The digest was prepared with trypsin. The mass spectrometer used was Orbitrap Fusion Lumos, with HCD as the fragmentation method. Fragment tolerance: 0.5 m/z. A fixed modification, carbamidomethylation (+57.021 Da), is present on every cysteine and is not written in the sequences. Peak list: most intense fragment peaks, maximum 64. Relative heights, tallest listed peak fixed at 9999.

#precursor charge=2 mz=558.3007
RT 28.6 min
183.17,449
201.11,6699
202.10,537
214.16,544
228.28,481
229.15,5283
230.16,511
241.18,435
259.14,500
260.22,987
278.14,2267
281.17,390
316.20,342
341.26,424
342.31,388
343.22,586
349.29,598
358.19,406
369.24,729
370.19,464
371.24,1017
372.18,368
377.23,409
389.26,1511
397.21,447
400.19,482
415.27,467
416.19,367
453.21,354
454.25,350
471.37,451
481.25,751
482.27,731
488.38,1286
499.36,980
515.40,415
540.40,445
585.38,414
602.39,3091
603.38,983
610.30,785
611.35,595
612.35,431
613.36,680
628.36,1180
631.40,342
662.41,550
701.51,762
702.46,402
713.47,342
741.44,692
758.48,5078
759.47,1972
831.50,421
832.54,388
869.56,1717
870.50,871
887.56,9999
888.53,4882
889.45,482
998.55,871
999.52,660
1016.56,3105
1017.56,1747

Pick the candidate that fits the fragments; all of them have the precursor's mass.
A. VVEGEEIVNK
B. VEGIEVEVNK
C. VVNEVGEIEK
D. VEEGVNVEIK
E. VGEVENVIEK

Answer: D
The counts of b and y ions that match are 2 for A, 4 for B, 2 for C, 12 for D and 6 for E.

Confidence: 99%
Peak labels:
201.11,a2
229.15,b2
260.22,y2
358.19,b3
371.24,y3-H2O
389.26,y3
397.21,b4-H2O
415.27,b4
471.37,y4-NH3
488.38,y4
585.38,y5-NH3
602.39,y5
603.38,y5 isotope
610.30,b6-H2O
628.36,b6
701.51,y6
702.46,y6 isotope
741.44,y7-NH3
758.48,y7
759.47,y7 isotope
869.56,y8-H2O
887.56,y8
888.53,y8 isotope
998.55,y9-H2O
1016.56,y9
1017.56,y9 isotope